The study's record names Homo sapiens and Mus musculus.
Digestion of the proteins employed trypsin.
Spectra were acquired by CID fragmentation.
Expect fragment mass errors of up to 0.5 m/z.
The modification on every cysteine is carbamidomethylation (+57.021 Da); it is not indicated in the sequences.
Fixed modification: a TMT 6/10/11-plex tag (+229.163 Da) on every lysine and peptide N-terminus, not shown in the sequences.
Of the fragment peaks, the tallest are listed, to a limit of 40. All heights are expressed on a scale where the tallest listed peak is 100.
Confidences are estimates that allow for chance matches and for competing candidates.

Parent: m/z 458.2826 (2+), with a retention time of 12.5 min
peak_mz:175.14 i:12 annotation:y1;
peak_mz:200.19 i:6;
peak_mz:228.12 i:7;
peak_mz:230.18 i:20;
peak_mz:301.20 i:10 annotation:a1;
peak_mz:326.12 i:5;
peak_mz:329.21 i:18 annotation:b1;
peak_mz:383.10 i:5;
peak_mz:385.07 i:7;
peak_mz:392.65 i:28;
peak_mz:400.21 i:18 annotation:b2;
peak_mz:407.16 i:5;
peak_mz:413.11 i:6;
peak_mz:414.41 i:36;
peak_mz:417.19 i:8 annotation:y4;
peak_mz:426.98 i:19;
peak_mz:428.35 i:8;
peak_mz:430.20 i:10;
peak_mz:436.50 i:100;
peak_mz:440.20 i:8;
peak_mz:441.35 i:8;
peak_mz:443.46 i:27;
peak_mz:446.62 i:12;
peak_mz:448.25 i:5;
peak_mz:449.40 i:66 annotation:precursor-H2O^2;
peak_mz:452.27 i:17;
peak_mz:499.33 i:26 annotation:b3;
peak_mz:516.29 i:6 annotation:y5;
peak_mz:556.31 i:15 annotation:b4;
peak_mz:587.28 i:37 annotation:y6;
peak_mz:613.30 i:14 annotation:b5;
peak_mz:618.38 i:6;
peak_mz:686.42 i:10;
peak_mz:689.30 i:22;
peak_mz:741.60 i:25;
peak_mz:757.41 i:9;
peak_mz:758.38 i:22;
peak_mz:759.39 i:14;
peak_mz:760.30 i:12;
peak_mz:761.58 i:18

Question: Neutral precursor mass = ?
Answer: The neutral mass is 914.551 Da, from (m/z − 1.00728) × 2.

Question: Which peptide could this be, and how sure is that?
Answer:
1) VAVGGQR [99%]

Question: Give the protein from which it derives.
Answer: E3 ubiquitin-protein ligase MIB2 (Mib2, Q8R516, Mus musculus), residues 378 to 384.